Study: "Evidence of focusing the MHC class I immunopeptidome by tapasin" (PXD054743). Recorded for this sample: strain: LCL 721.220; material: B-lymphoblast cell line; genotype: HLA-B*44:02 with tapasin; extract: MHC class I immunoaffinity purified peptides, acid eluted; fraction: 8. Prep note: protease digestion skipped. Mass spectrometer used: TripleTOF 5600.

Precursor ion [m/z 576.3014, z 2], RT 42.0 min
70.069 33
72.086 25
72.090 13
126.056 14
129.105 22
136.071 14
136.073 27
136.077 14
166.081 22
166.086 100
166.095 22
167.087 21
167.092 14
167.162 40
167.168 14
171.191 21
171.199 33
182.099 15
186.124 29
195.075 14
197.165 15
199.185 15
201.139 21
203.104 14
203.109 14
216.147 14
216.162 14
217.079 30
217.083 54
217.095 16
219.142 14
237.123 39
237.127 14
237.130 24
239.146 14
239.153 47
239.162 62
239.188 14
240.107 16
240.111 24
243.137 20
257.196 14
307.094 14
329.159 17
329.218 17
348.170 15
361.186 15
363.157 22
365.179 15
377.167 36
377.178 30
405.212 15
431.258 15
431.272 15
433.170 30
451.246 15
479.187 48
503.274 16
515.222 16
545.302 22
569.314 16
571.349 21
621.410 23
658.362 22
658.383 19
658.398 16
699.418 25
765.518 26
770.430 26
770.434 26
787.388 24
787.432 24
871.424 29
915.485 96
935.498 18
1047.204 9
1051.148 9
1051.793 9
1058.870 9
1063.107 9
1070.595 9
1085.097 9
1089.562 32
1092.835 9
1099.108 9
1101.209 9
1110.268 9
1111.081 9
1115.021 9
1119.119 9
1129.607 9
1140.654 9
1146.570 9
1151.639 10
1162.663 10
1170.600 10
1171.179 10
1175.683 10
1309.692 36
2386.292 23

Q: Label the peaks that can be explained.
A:
166.086 → y1
217.083 → b2
237.123 → y2
365.179 → y3
545.302 → b5
658.383 → b6
787.432 → b7
915.485 → b8

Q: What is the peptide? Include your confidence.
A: SESKLIEQAF [high, 99%]

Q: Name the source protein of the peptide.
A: Forkhead box protein K2 (FOXK2, Q01167), residues 338 to 347.